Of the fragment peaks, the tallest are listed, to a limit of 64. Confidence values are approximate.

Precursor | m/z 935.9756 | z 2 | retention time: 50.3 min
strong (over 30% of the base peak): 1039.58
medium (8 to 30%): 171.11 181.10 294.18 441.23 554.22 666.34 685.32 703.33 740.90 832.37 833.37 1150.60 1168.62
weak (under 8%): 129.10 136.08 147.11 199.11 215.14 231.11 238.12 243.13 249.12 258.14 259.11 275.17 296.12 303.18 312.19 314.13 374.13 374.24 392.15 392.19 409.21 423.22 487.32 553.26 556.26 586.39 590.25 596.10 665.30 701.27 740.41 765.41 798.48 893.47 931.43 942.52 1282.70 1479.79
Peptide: EFDPTLEPGSPDVIVQK
Est. probability: 0.99
Modifications: none
Theoretical neutral mass: 1869.9360 Da
Mass error: +0.3 ppm
Explained intensity: 78%
Backbone bonds with an ion: 11 of 16
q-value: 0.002
Order not shown by the fragments: E1-D3, P4-T5, G9-S10, P11-D12
Peaks accounted for: {"y1": 147.11, "y2": 275.17, "y3": 374.24, "y4": 487.32, "y5": 586.39, "y7": 798.48, "y9": 942.52, "y10": 1039.58, "y11": 1168.62, "y14": 1479.79, "y14(2+)": 740.41, "b3": 392.15, "b5": 590.25, "b6": 703.33, "b7": 832.37, "y1-H2O": 129.10, "y2-NH3": 258.14, "y11-H2O": 1150.60, "b2-H2O": 259.11, "b3-H2O": 374.13, "b6-H2O": 685.32, "a2": 249.12, "int PT-CO": 171.11, "int PT-H2O": 181.10, "int PT": 199.11, "int TL": 215.14, "int LE": 243.13, "int PTL-H2O": 294.18, "int DPT-H2O": 296.12, "int PTL": 312.19, "int DPT": 314.13, "int PTLE": 441.23, "int PGSPDV": 553.26}

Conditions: Recorded for this sample: organism: Rattus norvegicus; strain: PC12; material: cells; treatment: none (naive); extract: immunoprecipitate, on-bead tryptic digest; mixed pair: Upf1 IP (heavy 18O) and IgG control IP (light 16O). The protein sample was treated with trypsin for digestion. Data were collected with HCD fragmentation on Q Exactive.